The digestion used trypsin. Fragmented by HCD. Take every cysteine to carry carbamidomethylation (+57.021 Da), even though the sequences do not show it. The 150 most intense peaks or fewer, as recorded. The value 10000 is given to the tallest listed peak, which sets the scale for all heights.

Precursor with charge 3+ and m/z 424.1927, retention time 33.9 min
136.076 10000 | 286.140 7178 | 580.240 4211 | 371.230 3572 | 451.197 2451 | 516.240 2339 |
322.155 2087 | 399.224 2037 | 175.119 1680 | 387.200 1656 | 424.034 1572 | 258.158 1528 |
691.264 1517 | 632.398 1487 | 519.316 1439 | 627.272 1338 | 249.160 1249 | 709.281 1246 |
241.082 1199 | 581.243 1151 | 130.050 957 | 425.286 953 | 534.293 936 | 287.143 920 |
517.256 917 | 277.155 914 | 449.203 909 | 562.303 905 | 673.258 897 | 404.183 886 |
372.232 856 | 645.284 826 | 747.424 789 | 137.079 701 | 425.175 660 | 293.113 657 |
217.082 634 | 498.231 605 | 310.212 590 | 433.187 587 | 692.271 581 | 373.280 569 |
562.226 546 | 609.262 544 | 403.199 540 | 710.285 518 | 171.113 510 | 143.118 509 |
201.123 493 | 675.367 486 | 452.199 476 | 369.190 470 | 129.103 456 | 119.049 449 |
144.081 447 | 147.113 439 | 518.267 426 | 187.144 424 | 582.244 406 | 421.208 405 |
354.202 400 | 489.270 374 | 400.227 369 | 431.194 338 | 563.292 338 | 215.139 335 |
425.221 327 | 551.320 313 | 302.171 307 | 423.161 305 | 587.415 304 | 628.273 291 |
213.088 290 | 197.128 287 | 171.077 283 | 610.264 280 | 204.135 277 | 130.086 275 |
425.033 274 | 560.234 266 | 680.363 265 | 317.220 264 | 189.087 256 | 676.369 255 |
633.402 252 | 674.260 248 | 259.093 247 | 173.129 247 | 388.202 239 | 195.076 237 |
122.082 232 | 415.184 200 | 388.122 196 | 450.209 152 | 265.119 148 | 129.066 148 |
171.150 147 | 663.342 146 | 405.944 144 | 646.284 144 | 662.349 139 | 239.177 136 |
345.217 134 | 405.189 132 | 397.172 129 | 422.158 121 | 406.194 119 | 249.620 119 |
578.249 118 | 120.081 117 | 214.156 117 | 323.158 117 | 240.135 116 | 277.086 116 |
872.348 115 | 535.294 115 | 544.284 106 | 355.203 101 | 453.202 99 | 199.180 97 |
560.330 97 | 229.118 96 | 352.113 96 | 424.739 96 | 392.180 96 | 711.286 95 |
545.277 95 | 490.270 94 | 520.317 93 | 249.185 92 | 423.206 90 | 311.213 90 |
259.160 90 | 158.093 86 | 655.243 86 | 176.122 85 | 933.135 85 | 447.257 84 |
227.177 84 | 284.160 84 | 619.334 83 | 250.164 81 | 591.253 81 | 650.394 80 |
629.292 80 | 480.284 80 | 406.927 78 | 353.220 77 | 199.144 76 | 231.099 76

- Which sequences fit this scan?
  LGDLYEEEM[+15.9949]R
Probability: 0.99

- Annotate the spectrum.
  136.076 [imm. Y], 137.079 [imm. Y 13C], 143.118 [a2+], 158.093 [y1-NH3+], 171.113 [b2+], 175.119 [y1+], 176.122 [y1+ 13C], 201.123 [int(DL-CO)], 229.118 [int(DL)], 231.099 [int(EE-CO)], 241.082 [int(EE-H2O)], 249.160 [int(LY-CO)], 250.164 [int(LY-CO) 13C], 258.158 [y2-CH4SO+], 259.093 [int(EE)], 259.160 [y2-CH4SO+ 13C], 265.119 [int(YE-CO)], 277.086 [int(EM[+15.9949])], 277.155 [int(LY)], 286.140 [b3+], 287.143 [b3+ 13C], 293.113 [int(YE)], 322.155 [y2+], 323.158 [y2+ 13C], 371.230 [a4+], 372.232 [a4+ 13C], 387.200 [y3-CH4SO+], 388.202 [y3-CH4SO+ 13C], 392.180 [int(DLY)], 399.224 [b4+], 400.227 [b4+ 13C], 422.158 [int(YEE)], 433.187 [y3-H2O+], 449.203 [int(GDLY)], 450.209 [int(GDLY) 13C], 451.197 [y3+], 452.199 [y3+ 13C], 453.202 [y3+ 13C2], 516.240 [y4-CH4SO+], 562.226 [y4-H2O+], 580.240 [y4+], 581.243 [y4+ 13C], 582.244 [y4+ 13C2], 645.284 [y5-CH4SO+], 646.284 [y5-CH4SO+ 13C], 709.281 [y5+], 710.285 [y5+ 13C], 711.286 [y5+ 13C2], 872.348 [y6+]

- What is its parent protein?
  Vimentin (VIM, P08670), residues 146 to 155.